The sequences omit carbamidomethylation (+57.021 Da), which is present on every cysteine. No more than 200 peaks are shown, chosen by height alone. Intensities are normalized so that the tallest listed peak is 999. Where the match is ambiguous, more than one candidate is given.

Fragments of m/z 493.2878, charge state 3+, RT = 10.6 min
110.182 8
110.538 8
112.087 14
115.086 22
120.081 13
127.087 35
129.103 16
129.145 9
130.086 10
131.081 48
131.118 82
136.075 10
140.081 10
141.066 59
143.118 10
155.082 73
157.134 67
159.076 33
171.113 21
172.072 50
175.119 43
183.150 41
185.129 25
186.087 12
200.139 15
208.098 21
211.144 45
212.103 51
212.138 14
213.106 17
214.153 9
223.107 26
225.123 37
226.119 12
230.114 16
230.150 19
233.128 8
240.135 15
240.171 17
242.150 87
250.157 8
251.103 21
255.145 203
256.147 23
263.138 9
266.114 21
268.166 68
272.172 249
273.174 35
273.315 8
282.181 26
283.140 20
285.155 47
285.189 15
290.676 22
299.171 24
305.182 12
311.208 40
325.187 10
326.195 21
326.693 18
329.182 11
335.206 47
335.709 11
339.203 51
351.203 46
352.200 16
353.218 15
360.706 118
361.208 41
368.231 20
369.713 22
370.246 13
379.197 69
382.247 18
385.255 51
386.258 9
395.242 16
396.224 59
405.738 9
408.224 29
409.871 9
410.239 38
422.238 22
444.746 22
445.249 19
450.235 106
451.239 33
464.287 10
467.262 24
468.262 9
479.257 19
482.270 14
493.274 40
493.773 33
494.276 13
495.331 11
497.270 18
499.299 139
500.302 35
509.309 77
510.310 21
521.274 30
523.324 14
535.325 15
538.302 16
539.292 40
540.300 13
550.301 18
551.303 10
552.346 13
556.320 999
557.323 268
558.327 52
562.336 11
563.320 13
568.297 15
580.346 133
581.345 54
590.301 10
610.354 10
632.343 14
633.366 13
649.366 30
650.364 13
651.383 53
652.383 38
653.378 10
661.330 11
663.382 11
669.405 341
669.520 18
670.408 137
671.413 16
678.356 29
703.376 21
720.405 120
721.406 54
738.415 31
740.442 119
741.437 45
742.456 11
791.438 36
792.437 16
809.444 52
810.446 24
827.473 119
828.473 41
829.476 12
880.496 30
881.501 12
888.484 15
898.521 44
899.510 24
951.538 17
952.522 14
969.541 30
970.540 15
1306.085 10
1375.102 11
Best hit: LQGPLAASAIGNIPR - 99%
Formula: C65H112N20O19; Calculated monoisotopic mass: 1476.8413 Da; Precursor error: +0.2 ppm; Explained intensity: 73%; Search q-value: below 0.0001; Protein: Vitellogenin B (A0A4Y5R7W2); Position in protein: 63-77; Stretches of unproven order: L1-Q2
Marked peaks:
112.087	imm(R-17)
127.087	internal-GP-28
131.081	internal-AS-28
141.066	internal-AS-18
143.118	internal-IG-28
155.082	internal-GP
157.134	internal-LA-28
159.076	internal-AS
171.113	internal-IG
172.072	internal-GN
175.119	y1
183.150	internal-PL-28
185.129	internal-LA
186.087	internal-QG
211.144	internal-PL
212.103	internal-AAS-18
213.106	internal-AAS-18 13C
214.153	a2
225.123	b2-17
230.114	internal-AAS
242.150	b2
255.145	y2-17
256.147	y2-17 13C
268.166	internal-GPL
272.172	y2
273.174	y2 13C
282.181	internal-PLA
283.140	internal-QGP
285.155	internal-IGN
299.171	b3
325.187	internal-NIP
329.182	internal-SAIG
335.206	y6^2
335.709	y6^2 13C
339.203	internal-GPLA
353.218	internal-PLAA
368.231	y3-17
379.197	b4-17
385.255	y3
386.258	y3 13C
396.224	b4
482.270	y4-17
499.299	y4
500.302	y4 13C
509.309	b5
510.310	b5 13C
539.292	y5-17
540.300	y5-17 13C
552.346	a6
556.320	y5
557.323	y5 13C
558.327	y5 13C2
562.336	b6-18
563.320	b6-17
580.346	b6
581.345	b6 13C
633.366	b7-18
651.383	b7
652.383	b7 13C
669.405	y6
670.408	y6 13C
671.413	y6 13C2
720.405	b8-18
721.406	b8-18 13C
738.415	b8
740.442	y7
791.438	b9-18
792.437	b9-18 13C
827.473	y8
828.473	y8 13C
829.476	y8 13C2
880.496	y9-18
881.501	y9-18 13C
951.538	y10-18
952.522	y10-17
969.541	y10
970.540	y10 13C

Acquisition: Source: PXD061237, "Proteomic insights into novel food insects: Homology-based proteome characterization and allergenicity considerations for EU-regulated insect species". Experimental condition: material: dried whole insect powder. The proteins underwent trypsin digestion. Run on Q Exactive HF.